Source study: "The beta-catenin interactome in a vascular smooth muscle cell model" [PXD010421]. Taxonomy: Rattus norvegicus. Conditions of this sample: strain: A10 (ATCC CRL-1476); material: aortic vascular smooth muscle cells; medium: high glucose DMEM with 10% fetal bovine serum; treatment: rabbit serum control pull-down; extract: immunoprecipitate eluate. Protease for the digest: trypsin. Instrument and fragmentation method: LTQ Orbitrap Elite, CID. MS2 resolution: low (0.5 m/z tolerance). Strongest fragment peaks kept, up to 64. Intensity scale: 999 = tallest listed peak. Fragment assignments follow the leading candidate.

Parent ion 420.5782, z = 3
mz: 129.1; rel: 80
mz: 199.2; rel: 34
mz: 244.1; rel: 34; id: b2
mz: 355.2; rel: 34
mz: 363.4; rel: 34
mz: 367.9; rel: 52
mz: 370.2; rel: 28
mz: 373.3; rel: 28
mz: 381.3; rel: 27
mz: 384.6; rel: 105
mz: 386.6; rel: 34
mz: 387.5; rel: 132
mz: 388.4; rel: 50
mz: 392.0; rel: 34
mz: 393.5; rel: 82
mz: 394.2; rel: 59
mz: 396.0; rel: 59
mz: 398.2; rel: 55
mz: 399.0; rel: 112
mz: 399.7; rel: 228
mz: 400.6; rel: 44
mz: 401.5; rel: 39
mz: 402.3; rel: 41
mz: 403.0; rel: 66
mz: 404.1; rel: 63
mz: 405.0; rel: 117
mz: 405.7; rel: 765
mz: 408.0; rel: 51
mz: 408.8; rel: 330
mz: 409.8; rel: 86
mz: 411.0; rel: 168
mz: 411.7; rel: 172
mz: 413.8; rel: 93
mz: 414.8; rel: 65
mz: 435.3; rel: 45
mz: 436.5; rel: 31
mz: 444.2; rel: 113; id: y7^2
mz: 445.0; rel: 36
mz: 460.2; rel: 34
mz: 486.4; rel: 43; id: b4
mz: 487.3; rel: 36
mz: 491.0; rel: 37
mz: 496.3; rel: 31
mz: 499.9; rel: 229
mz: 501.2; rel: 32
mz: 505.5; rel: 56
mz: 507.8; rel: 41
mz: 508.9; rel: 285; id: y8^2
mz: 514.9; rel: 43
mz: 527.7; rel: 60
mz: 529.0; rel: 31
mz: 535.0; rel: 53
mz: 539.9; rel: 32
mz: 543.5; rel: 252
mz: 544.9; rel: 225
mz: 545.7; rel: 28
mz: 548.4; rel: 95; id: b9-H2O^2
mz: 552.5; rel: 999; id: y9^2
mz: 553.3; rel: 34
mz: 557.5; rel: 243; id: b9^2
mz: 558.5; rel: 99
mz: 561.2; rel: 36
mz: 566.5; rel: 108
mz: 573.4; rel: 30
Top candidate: [+57.0215]-VSELKEELKK
How sure: very likely, 85%
Chemical formula: C55H98N14O19; Calculated monoisotopic mass: 1258.7133 Da; Explained intensity: 27%; From protein: Heterogeneous nuclear ribonucleoprotein U (Hnrnpu, Q6IMY8); Neutral mass: 1258.713 Da